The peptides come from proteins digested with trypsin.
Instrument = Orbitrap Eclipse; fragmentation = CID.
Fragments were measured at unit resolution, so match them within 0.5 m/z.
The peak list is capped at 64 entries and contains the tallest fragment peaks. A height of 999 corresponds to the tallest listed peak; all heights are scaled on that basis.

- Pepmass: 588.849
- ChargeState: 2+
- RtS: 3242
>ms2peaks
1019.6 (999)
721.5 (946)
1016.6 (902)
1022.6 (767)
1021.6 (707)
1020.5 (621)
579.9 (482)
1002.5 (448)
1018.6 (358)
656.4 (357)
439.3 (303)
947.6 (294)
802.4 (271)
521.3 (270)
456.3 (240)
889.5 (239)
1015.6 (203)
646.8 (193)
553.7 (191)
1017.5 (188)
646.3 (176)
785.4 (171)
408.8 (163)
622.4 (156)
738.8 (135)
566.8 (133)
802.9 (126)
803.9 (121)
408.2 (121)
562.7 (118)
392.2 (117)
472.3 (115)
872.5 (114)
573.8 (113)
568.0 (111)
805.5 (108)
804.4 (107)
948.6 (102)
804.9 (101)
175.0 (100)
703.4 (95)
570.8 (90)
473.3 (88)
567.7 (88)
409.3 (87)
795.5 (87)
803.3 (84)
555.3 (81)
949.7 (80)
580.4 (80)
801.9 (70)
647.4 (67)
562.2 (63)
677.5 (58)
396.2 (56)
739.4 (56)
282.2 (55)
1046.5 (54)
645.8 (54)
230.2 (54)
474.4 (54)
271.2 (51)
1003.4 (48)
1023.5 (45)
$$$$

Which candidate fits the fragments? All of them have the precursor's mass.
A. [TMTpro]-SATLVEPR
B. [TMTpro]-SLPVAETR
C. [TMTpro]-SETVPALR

[TMTpro]-SETVPALR, option C.

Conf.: 0.99
Fragment assignments: y1 at 175.0 | y2-17 at 271.2 | b1 at 392.2 | y4-17 at 439.3 | y4 at 456.3 | b2 at 521.3 | y5 at 555.3 | prec-18^2 at 579.9 | b3 at 622.4 | y6 at 656.4 | b4-18 at 703.4 | b4 at 721.5 | y7 at 785.4 | b6 at 889.5 | b7 at 1002.5 | b7+i at 1003.4